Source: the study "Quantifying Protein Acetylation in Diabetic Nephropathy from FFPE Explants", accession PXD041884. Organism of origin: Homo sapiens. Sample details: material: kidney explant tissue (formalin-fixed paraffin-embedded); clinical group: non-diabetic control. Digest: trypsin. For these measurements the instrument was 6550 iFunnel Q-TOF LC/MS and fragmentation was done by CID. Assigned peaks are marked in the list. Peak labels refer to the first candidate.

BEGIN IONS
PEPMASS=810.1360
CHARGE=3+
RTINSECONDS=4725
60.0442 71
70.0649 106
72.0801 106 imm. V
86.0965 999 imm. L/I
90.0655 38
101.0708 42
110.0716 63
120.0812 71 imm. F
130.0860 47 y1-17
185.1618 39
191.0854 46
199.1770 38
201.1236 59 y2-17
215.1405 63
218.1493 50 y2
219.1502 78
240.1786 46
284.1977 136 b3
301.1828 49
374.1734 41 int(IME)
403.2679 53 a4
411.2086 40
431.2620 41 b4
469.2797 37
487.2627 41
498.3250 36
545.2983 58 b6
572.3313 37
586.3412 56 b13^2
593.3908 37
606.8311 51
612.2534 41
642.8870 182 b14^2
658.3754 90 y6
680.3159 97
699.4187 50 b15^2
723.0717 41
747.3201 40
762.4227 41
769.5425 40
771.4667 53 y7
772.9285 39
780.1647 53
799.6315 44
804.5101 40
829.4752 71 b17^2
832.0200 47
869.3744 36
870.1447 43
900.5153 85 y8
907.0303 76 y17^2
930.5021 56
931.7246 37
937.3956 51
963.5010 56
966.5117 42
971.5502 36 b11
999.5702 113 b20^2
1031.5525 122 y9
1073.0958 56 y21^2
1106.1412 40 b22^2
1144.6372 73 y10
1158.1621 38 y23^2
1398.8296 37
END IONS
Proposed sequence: IGLFGGAGVGK[+14.0157]TVLIMELINNVAK - 0.80 or something unlisted - 0.20